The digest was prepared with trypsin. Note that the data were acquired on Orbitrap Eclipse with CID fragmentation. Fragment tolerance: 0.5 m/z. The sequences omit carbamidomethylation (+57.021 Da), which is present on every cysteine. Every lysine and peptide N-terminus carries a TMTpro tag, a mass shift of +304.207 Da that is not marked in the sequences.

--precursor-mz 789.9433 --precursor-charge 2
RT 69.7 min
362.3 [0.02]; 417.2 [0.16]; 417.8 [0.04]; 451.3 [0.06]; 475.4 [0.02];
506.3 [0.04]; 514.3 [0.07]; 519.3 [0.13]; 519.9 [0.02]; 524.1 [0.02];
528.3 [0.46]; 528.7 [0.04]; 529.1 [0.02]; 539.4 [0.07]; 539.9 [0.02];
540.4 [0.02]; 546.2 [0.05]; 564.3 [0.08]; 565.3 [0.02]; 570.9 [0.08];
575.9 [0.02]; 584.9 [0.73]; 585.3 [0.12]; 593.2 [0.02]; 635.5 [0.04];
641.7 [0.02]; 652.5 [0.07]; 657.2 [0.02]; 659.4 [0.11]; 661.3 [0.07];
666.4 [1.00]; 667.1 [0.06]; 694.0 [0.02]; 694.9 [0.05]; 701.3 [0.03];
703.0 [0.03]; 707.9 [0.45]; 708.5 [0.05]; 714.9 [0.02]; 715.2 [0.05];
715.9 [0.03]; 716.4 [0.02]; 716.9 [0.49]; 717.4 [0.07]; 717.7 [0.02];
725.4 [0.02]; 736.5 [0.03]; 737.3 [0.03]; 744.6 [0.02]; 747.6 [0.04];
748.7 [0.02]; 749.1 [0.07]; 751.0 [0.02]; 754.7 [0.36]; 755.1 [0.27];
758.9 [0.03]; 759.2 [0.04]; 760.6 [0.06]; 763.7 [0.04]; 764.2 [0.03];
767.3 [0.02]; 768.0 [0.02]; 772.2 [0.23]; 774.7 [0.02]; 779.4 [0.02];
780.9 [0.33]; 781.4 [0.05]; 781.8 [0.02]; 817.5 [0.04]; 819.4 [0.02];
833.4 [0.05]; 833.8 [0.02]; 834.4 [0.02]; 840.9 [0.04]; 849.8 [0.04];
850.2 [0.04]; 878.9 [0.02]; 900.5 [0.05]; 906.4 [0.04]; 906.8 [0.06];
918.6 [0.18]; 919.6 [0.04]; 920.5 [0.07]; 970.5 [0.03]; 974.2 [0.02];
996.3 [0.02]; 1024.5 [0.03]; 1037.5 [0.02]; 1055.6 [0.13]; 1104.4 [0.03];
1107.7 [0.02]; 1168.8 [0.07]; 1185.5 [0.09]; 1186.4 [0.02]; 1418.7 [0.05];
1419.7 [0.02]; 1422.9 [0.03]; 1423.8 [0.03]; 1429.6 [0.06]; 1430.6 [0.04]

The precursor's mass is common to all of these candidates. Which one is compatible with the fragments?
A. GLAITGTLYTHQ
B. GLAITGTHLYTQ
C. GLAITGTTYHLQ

B fits best.

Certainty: very high
Ion assignments:
362.3  b1
506.3  y4-18
519.3  b8-18^2+
528.3  b3-18 or b8^2+
584.9  b9^2+
659.4  b4
661.3  y5
666.4  b10^2+
716.9  b11^2+
760.6  b5
780.9  parent-18^2+
817.5  b6
900.5  b7-18
918.6  b7
919.6  b7 13C
920.5  y8
1055.6  b8
1168.8  b9